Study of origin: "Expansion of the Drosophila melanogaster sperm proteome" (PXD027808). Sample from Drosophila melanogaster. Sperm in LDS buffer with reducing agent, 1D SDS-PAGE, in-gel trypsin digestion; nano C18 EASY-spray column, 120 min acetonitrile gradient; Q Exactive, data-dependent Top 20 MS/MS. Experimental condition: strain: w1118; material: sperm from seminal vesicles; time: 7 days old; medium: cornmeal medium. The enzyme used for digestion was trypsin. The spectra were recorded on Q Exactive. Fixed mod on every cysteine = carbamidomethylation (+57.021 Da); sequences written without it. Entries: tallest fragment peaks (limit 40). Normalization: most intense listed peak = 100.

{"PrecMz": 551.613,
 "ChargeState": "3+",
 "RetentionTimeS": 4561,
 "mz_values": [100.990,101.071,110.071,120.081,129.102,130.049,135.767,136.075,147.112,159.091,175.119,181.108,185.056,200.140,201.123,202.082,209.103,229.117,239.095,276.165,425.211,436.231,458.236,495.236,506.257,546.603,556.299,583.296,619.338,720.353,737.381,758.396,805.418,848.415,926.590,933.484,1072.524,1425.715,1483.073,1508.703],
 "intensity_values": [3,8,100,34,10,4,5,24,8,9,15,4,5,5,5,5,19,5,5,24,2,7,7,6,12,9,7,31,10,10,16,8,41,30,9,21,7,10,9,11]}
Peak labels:
y_1 +R	175.119
y_2 +T	276.165
y_4 +TE	506.257
y_5 +L	619.338
y_6 +W	805.418
y_7 +Q	933.484
y_12^2+	758.396
b_2 +HA	209.103
b_4 +NL	436.231
b_5 +F	583.296
b_6 +H	720.353
b_7 +Q	848.415
y_7-H2O^2+	458.236
a_2	181.108
Imm-Q	101.071
Imm-H	110.071
Imm-F	120.081
Imm-W	159.091
Proposed sequence: HANLFHQWLTETR (firm)
Chemical formula: C75H109N23O20 | Theoretical neutral mass: 1651.8219 Da | Bond coverage: 10 of 12 | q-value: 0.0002 | Protein match: Spectrin alpha chain (alpha-Spec, P13395) | Protein positions: 2161-2173 | Taxon: Drosophila melanogaster | Order taken from the database: N3-L4, T10-E11